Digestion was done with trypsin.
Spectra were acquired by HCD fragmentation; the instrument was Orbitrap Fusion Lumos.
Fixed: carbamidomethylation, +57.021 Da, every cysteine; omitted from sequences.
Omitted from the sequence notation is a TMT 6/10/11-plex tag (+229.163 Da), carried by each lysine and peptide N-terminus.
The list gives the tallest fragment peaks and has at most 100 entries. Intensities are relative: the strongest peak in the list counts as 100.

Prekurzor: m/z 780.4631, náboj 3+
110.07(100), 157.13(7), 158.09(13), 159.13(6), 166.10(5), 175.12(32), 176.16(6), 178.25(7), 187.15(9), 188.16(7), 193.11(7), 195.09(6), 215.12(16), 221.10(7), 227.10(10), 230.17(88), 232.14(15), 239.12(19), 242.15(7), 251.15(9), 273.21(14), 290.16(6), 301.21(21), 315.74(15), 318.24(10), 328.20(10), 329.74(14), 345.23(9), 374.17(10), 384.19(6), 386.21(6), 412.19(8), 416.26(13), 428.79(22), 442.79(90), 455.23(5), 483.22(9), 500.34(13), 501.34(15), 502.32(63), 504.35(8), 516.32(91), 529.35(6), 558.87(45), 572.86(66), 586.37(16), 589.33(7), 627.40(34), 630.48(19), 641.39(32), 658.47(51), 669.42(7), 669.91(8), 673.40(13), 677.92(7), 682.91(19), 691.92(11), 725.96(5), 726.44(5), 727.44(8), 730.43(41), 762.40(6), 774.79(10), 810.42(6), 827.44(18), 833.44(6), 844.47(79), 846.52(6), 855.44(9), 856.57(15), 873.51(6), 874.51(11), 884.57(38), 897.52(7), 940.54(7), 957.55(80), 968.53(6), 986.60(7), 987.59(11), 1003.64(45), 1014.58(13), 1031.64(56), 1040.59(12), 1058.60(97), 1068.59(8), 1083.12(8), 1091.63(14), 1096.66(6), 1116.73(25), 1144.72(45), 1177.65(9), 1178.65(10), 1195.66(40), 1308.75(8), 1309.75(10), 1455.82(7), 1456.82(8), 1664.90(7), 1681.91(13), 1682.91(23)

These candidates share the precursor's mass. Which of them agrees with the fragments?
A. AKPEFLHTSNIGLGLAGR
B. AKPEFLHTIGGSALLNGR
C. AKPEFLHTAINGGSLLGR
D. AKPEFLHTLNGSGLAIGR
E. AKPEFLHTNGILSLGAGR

Answer D: AKPEFLHTLNGSGLAIGR.

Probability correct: 99%
Matched peaks: 175.12: y1; 232.14: y2; 345.23: y3; 416.26: y4; 529.35: y5; 586.37: y6; 673.40: y7; 730.43: y8; 844.47: y9; 957.55: y10; 1058.60: y11; 1195.66: y12; 1308.75: y13; 1455.82: y14; 1681.91: y16; 301.21: b1; 658.47: b2; 329.74: b2 2+; 884.57: b4; 442.79: b4 2+; 1031.64: b5; 516.32: b5 2+; 1144.72: b6; 572.86: b6 2+; 641.39: b7 2+; 691.92: b8 2+; 158.09: y1-NH3; 215.12: y2-NH3; 328.20: y3-NH3; 827.44: y9-NH3; 940.54: y10-NH3; 1040.59: y11-H2O; 1177.65: y12-H2O; 1178.65: y12-NH3; 589.33: y12-H2O 2+; 1664.90: y16-NH3; 682.91: b8-H2O 2+; 897.52: b13-NH3 2+; 273.21: a1; 630.48: a2; 856.57: a4; 1003.64: a5; 1116.73: a6; 774.79: precursor-NH3 3+; 221.10: internal HT-H2O; 227.10: internal PE; 239.12: internal HT; 242.15: internal GLA; 251.15: internal LH; 374.17: internal PEF; 386.21: internal TLNG; 110.07: immonium H; 230.17: tag ion; 1309.75: y13 13C; 1456.82: y14 13C; 1682.91: y16 13C